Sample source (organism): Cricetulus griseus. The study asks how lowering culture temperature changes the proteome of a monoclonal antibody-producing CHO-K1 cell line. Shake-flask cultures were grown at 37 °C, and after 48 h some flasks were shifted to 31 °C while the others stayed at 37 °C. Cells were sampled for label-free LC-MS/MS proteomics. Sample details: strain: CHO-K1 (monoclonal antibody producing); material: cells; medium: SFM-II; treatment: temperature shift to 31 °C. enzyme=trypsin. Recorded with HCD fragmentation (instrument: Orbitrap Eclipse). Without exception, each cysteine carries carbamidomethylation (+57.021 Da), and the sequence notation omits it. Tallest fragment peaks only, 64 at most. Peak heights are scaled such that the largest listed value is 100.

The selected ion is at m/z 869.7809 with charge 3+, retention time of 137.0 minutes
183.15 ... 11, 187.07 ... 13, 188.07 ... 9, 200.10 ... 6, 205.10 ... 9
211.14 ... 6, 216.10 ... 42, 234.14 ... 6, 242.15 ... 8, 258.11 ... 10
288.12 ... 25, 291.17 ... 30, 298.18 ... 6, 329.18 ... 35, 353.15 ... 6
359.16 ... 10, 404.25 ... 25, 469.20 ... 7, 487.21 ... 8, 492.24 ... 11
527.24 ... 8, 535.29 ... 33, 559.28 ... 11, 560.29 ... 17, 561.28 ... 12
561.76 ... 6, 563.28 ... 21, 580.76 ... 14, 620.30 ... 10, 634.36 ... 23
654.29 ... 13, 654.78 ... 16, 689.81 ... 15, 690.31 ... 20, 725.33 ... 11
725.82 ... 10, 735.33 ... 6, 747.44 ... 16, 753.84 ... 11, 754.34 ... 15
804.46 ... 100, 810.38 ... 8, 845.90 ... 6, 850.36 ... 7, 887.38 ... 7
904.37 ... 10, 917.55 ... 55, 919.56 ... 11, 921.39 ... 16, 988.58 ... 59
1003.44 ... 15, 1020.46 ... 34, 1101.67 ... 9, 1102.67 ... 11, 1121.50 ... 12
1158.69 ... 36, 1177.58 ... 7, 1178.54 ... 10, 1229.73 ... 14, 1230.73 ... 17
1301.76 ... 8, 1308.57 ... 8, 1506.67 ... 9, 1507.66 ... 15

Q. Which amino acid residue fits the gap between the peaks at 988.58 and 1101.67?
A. The difference is 113.09, which corresponds to leucine or isoleucine (L/I), residue mass 113.08.

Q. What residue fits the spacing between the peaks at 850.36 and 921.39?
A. Gap of 71.03 observed, consistent with residue mass 71.04 for alanine (A).

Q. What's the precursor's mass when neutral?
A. (m/z − 1.00728) × 3 = 2606.321 Da.

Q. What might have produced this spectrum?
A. TNLYQDDAVTGEAAGLALGLVMLGSK
Confidence in the match: 99%
Also possible: none in contention

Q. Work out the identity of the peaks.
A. 234.14 [y2], 291.17 [y3], 404.25 [y4], 535.29 [y5], 634.36 [y6], 747.44 [y7], 804.46 [y8], 917.55 [y9], 988.58 [y10], 1101.67 [y11], 1158.69 [y12], 1229.73 [y13], 216.10 [b2], 329.18 [b3], 492.24 [b4], 620.30 [b5], 735.33 [b6], 850.36 [b7], 921.39 [b8], 1020.46 [b9], 1121.50 [b10], 1506.67 [b15], 904.37 [b8-NH3], 1003.44 [b9-NH3], 187.07 [int. DA], 200.10 [int. AAG], 242.15 [int. AGL], 258.11 [int. GEA], 288.12 [int. TGE], 359.16 [int. TGEA], 1102.67 [y11 isotope], 1230.73 [y13 isotope], 1507.66 [b15 isotope]